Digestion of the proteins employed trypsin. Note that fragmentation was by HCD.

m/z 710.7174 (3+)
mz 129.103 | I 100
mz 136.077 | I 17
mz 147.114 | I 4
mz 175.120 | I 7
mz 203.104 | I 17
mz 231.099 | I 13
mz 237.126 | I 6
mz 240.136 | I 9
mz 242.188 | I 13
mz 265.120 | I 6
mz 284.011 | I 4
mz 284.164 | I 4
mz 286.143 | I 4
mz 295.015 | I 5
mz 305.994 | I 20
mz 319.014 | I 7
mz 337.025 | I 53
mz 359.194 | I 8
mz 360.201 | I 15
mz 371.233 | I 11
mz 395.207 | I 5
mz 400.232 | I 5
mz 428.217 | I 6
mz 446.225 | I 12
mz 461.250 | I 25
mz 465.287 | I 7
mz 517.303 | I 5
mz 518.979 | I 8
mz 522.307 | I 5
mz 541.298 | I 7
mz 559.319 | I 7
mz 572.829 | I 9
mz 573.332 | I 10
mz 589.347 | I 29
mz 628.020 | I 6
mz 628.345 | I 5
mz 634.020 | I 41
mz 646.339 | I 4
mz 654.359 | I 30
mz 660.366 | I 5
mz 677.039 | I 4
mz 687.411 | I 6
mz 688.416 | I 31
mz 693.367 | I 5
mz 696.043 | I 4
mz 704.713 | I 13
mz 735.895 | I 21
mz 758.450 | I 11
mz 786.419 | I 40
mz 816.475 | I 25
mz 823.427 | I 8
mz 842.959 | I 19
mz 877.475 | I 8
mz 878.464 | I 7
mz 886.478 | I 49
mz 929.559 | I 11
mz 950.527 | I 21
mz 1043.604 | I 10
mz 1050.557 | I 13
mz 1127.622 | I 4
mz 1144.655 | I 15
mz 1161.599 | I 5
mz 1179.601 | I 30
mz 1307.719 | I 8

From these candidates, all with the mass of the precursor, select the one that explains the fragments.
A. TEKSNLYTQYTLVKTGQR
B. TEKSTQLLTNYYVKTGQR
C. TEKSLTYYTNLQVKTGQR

C

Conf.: high, 99%
What each peak is:
y15++: 886.478
y16+++: 634.020
y13++: 786.419
y6: 688.416
y11++: 654.359
y5: 589.347
y4: 461.250
y7: 816.475
y16++: 950.527
y12++: 735.895
y14++: 842.959
a2: 203.104
imm(Y): 136.077
y3: 360.201
y10: 1144.655
b2: 231.099
parent-H2O+++: 704.713
b4: 446.225
y8: 929.559
y9: 1043.604
y10++ isotope: 573.332
y10++: 572.829
y11: 1307.719
b7: 823.427
y15-H2O++: 877.475
b3: 359.194
b5: 559.319
y1: 175.120
b5-H2O: 541.298
y8++: 465.287
internal TY: 265.120
b4-H2O: 428.217
internal TY-CO: 237.126
y7-NH3++: 400.232
b6: 660.366
y9++: 522.307
y10-NH3: 1127.622
y17+++: 677.039